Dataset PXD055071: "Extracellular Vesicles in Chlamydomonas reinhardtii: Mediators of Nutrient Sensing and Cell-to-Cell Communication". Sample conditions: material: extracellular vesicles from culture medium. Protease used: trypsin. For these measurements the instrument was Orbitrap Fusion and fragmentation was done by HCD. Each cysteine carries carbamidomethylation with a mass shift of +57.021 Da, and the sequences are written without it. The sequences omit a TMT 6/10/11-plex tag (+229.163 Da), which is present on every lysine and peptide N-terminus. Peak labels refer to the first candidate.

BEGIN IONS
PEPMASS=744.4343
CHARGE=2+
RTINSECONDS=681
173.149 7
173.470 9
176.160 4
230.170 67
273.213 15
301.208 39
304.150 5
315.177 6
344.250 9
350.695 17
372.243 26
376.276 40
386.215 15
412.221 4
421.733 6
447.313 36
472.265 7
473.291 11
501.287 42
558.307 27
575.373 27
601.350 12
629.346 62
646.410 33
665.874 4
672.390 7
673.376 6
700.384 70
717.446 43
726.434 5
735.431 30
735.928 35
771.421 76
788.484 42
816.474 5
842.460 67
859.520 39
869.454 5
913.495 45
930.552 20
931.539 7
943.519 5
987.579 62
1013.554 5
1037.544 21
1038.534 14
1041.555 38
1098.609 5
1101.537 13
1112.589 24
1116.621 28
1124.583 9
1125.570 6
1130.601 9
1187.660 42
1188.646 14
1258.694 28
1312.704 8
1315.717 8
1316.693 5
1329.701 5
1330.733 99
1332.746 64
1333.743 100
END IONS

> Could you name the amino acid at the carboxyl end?
K, that is, lysine.

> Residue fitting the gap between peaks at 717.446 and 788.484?
The separation is 71.038, consistent with alanine (A) at residue mass 71.037.

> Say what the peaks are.
b7 (771.421); b6 (700.384); b8 (842.460); tag ion (230.170); b5 (629.346); y9 (987.579); b9 (913.495); y5 (717.446); y6 (788.484); y11 (1187.660); b3 (501.287); y1 (376.276); b1 (301.208); y7 (859.520); b10 (1041.555); y2 (447.313); precursor-H2O++ M+1 (735.928); y4 (646.410); precursor-H2O++ (735.431); y10 (1116.621); y3 (575.373); b4 (558.307); b2 (372.243); b11 (1112.589); y8 (930.552); a1 (273.213); a5 (601.350); a3 (473.291); a2 (344.250); a6 (672.390); a10 (1013.554); y10-H2O (1098.609)

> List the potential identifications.
AAEGAAAAAQAK
Posterior probability: 99%

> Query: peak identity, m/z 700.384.
Identity of m/z 700.384: b6 - the first 6 residues (AAEGAA), charge 1+.

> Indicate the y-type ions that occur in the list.
y1, y2, y3, y4, y5, y6, y7, y8, y9, y10 and y11.

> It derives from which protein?
ADP-ribosylglycohydrolase (CHLRE_11g477950v5, A0A2K3D8I0), residues 557 to 568.